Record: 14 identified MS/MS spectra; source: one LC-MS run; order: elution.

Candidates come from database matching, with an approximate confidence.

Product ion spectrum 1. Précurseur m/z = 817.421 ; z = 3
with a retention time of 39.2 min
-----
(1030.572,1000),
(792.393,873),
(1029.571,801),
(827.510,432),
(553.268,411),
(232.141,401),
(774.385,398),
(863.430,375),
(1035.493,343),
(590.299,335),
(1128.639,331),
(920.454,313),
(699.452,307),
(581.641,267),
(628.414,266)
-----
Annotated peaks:
- 232.141: y2
- 628.414: y6
- 699.452: y7
- 827.510: y9
- 1029.571: y11
- 1128.639: y12
- 590.299: b4
- 792.393: b6
- 863.430: b7
- 920.454: b8
- 774.385: b6-18
- 1030.572: y11 iso1
Possible peptides:
1. (tmt)-DTGSTTAGNASQVSDGAAAVLIGR via the M+2 peak [fairly confident]
Monoisotopic mass: 2447.2455 Da

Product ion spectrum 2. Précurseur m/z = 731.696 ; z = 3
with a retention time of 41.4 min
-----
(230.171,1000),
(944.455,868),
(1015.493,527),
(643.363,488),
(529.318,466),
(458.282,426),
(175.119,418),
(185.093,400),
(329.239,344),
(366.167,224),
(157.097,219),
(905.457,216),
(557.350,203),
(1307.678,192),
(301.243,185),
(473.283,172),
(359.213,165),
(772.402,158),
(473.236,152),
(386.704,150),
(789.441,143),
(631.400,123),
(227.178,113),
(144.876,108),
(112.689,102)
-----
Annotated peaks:
- 366.167: y3
- 359.213: b1
- 458.282: b2
- 529.318: b3
- 643.363: b4
- 772.402: b5
- 944.455: b7
- 1015.493: b8
- 157.097: int. GV
- 185.093: int. PS
- 230.171: whole tag
Possible peptides:
1. (tmt)-EVANEGDALVAGGVSQTPSY [fairly confident]
Monoisotopic mass: 2192.0800 Da
Peptide ends: one end was not made by the enzyme

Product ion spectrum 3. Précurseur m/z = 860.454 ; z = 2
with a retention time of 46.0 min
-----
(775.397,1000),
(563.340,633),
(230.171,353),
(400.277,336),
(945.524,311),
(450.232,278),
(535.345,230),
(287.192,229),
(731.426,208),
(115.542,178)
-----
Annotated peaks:
- 450.232: y4
- 775.397: y7
- 287.192: b1
- 400.277: b2
- 563.340: b3
- 731.426: b5
- 945.524: b7
- 535.345: a3
- 230.171: whole tag
Possible peptides:
1. (tmt)-GIYPAVDPLDSTSR [fairly confident]
Monoisotopic mass: 1718.9042 Da
Peptide ends: one end was not made by the enzyme

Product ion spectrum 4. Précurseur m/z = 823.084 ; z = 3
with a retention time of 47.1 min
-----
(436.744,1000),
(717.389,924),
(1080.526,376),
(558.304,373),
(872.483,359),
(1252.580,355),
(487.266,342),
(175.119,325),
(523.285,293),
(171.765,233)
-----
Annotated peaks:
- 175.119: y1
- 717.389: y6
- 1080.526: y9
- 1252.580: y11
- 872.483: b7
- 436.744: b7^2+
- 487.266: b8^2+
- 558.304: b10^2+
Possible peptides:
1. (tmt)-RGTGGVDTAAVGDTFDISNLDR via the M+1 peak [fairly confident]
Monoisotopic mass: 2465.2349 Da

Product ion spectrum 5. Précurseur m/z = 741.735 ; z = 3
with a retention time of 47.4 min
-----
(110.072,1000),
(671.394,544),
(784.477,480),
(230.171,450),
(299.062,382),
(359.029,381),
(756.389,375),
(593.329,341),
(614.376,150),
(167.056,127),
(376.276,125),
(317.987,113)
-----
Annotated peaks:
- 376.276: y1
- 593.329: y3
- 756.389: y4
- 614.376: b4
- 671.394: b5
- 784.477: b6
- 110.072: immonium H
- 230.171: whole tag
Possible peptides:
1. (tmt)-IAAEGIHTGQFIYC(cam)GK(tmt) [fairly confident]
Monoisotopic mass: 2222.1924 Da
Peptide ends: one end was not made by the enzyme

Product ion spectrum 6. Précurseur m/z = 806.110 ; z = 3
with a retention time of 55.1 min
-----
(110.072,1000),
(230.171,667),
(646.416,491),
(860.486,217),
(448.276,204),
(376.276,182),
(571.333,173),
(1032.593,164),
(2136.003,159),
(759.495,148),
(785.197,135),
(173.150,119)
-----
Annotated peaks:
- 376.276: y1
- 860.486: y6
- 448.276: b2
- 646.416: b4
- 759.495: b5
- 1032.593: b8
- 110.072: immonium H
- 230.171: whole tag
Possible peptides:
1. (tmt)-FAVVITDGHVTANPC(cam)GGIK(tmt) via the M+2 peak [fairly confident]
Monoisotopic mass: 2413.3193 Da

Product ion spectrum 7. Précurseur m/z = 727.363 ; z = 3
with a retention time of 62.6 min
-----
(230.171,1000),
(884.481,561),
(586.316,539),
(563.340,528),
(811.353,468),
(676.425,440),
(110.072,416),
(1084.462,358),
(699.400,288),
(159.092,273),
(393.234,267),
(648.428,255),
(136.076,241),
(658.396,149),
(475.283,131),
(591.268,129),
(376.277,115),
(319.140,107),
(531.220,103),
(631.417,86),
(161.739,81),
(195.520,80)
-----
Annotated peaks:
- 591.268: y5
- 811.353: y7
- 1084.462: y9
- 586.316: b3
- 699.400: b4
- 884.481: b6
- 136.076: immonium Y
- 159.092: immonium W
- 230.171: whole tag
Possible peptides:
1. (tmt)-NNQLQGIVSWGYGC(cam)AQR [fairly confident]
Monoisotopic mass: 2179.0796 Da
Peptide ends: one end was not made by the enzyme

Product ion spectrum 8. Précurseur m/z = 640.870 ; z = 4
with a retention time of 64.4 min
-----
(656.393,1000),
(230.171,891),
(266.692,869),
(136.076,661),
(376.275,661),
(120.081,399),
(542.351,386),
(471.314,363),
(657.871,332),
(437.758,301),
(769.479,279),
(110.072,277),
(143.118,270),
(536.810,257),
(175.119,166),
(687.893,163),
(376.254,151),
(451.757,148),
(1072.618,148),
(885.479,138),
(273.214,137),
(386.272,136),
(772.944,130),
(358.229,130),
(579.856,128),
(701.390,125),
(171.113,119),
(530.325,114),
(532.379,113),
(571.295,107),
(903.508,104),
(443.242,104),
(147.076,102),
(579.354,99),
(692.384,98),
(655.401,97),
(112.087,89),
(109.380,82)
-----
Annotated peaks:
- 175.119: y1
- 532.379: y2
- 266.692: y2^2+
- 530.325: y7^2+
- 579.856: y8^2+
- 687.893: y10^2+
- 772.944: y12^2+
- 386.272: b1
- 451.757: b6^2+
- 1072.618: b8
- 536.810: b8^2+
- 657.871: b10^2+
- 701.390: b11^2+
- 885.479: b6-17
- 443.242: b6-17^2+
- 692.384: b11-18^2+
- 112.087: immonium R-17
- 120.081: immonium F
- 230.171: whole tag
Possible peptides:
1. (tmt)-RPFTGNLGLESVGIELDK(tmt)R via the M+1 peak [confident]
Monoisotopic mass: 2558.4586 Da

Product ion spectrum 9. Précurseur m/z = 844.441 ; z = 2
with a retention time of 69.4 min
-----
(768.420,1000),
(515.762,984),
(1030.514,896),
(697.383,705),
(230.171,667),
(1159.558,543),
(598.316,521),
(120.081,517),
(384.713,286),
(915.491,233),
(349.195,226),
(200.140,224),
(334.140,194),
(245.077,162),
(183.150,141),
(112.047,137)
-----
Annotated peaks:
- 598.316: b4
- 697.383: b5
- 768.420: b6
- 915.491: b7
- 1030.514: b8
- 515.762: b8^2+
- 1159.558: b9
- 245.077: int. DE
- 334.140: int. AFD
- 120.081: immonium F
- 230.171: whole tag
Possible peptides:
1. (tmt)-HSGSVAFDEIVNIA [fairly confident]
Monoisotopic mass: 1686.8780 Da
Peptide ends: one end was not made by the enzyme

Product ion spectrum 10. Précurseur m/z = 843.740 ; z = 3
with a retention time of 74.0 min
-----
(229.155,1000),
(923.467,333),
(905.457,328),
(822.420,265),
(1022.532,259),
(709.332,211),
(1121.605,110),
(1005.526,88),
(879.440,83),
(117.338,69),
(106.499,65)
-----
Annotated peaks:
- 229.155: y2
- 709.332: b4
- 822.420: b5
- 923.467: b6
- 1022.532: b7
- 1121.605: b8
- 905.457: b6-18
Possible peptides:
1. (tmt)-YDNSLTVVSNASC(cam)TTNC(cam)LAPL [fairly confident]
Monoisotopic mass: 2528.2090 Da
Peptide ends: one end was not made by the enzyme

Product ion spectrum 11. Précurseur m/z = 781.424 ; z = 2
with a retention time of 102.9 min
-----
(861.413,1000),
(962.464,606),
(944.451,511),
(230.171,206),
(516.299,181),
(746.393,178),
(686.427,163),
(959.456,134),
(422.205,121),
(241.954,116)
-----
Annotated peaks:
- 516.299: b4
- 746.393: b6
- 861.413: b7
- 962.464: b8
- 944.451: b8-18
- 230.171: whole tag
Possible peptides:
1. (tmt)-GAGTTEDTLIEIL [fairly confident]
Monoisotopic mass: 1560.8450 Da
Peptide ends: one end was not made by the enzyme

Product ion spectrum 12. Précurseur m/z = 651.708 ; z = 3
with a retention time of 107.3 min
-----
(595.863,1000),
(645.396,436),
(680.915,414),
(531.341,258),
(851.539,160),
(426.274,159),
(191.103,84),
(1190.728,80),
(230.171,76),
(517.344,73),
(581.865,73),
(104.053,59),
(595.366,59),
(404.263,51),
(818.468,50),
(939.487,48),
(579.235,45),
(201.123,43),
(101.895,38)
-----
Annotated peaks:
- 191.103: y2
- 851.539: b3
- 426.274: b3^2+
- 531.341: b5^2+
- 1190.728: b6
- 595.863: b6^2+
- 645.396: b7^2+
- 680.915: b8^2+
- 201.123: int. TV
- 104.053: immonium M
- 230.171: whole tag
Possible peptides:
1. (tmt)-K(tmt)YTPLEVAMATVTA [fairly confident]
Monoisotopic mass: 1952.1058 Da
Peptide ends: one end was not made by the enzyme

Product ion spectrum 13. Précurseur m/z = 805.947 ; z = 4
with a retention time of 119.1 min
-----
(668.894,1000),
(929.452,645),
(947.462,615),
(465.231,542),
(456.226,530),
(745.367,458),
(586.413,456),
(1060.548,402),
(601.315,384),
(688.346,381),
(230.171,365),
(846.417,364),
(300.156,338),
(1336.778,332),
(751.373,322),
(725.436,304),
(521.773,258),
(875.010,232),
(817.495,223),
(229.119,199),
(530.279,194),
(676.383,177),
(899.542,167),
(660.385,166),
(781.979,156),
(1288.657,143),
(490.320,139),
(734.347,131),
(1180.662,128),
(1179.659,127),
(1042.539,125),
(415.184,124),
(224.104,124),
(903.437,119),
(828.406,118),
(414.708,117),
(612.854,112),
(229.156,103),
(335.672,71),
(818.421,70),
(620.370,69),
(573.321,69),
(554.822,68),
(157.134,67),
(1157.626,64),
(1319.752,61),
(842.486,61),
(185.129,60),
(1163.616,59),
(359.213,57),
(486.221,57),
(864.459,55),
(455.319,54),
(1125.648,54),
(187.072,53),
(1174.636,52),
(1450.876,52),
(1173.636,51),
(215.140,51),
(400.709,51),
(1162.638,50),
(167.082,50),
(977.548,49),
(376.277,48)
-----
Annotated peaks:
- 229.156: y2
- 586.413: y3
- 899.542: y6
- 620.370: y9^2+
- 1336.778: y10
- 668.894: y10^2+
- 725.436: y11^2+
- 781.979: y12^2+
- 817.495: y13^2+
- 875.010: y14^2+
- 359.213: b1
- 530.279: b3
- 601.315: b4
- 688.346: b5
- 745.367: b6
- 846.417: b7
- 947.462: b8
- 1060.548: b9
- 1173.636: b10
- 1288.657: b11
- 1125.648: y8-17
- 1319.752: y10-17
- 660.385: y10-17^2+
- 828.406: b7-18
- 929.452: b8-18
- 1042.539: b9-18
- 573.321: a4
- 818.421: a7
- 157.134: int. AL-28
- 185.129: int. AL
- 187.072: int. DA
- 215.140: int. TL
- 229.119: int. LD
- 300.156: int. LDA
- 415.184: int. DALD
- 455.319: int. K(tmt)P
- 230.171: whole tag
- 1174.636: b10 iso1
Possible peptides:
1. (tmt)-EGNASGTTLLDALDAILPPSRPTDK(tmt)PL [confident]
Monoisotopic mass: 3219.7757 Da
Peptide ends: one end was not made by the enzyme

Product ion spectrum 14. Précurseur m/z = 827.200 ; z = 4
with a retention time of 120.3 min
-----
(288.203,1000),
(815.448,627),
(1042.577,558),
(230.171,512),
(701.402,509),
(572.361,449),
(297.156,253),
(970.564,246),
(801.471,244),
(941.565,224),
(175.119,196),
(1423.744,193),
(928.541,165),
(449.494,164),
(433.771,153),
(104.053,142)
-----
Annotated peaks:
- 175.119: y1
- 288.203: y2
- 970.564: y9
- 1423.744: y13
- 572.361: b3
- 701.402: b4
- 815.448: b5
- 928.541: b6
- 1042.577: b7
- 230.171: whole tag
Possible peptides:
1. (tmt)-TIQENLNLALNSASAIGC(cam)HVVNIGALDLR [fairly confident]
Monoisotopic mass: 3304.7764 Da
Peptide ends: one end was not made by the enzyme

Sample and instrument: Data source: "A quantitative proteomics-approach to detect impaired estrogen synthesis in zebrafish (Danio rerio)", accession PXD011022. Organism of origin: Danio rerio. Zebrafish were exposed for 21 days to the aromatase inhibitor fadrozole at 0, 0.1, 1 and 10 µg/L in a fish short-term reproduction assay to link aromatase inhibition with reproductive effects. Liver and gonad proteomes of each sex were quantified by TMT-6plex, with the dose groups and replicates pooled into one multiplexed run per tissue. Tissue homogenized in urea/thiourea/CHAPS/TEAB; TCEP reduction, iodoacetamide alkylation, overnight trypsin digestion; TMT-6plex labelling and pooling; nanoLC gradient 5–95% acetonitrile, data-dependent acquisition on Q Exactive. Proteins were subjected to digestion with trypsin. Data acquired on Q Exactive.